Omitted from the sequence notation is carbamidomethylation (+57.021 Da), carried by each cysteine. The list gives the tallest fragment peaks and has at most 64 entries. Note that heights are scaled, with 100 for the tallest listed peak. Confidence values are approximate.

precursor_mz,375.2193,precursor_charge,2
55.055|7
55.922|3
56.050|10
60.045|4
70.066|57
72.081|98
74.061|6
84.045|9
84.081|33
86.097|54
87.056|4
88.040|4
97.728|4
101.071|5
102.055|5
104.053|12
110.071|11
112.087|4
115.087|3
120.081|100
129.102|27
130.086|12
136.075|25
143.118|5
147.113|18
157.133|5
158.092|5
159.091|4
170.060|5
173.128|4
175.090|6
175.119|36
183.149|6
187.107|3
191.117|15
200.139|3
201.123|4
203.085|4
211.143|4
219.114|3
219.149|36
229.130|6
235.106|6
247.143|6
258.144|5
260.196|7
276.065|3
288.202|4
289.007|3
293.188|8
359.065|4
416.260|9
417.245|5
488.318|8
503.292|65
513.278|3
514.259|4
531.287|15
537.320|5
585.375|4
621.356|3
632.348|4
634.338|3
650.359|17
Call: VFSGIAR [95%]
Mods: none
Chemical formula: C34H56N10O9
Calculated mass: 748.4232 Da
Intensity explained: 52%
Bonds covered: 4 of 6
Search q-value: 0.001
Protein: Elongation factor-like GTPase 1 (Efl1, Q8C0D5)
Residues: 511-517
Protein's organism: Mus musculus
Order not shown by the fragments: G4-A6
Fragment ions: 60.045 (Imm-S), 72.081 (Imm-V), 86.097 (Imm-L/I), 112.087 (Imm-R-NH3), 120.081 (Imm-F), 158.092 (y1-NH3), 175.119 (y1), 219.149 (a2), 235.106 (int FS), 247.143 (b2), 258.144 (int SGI), 416.260 (y4), 503.292 (y5), 632.348 (y6-H2O), 650.359 (y6)

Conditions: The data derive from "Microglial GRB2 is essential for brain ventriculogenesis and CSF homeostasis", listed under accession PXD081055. Taxonomy: Mus musculus. Recorded for this sample: material: whole brain; genotype: wild type (Grb2 fl/fl control). Protease used: trypsin. Instrument used: Q Exactive Plus. Fragmentation used: HCD.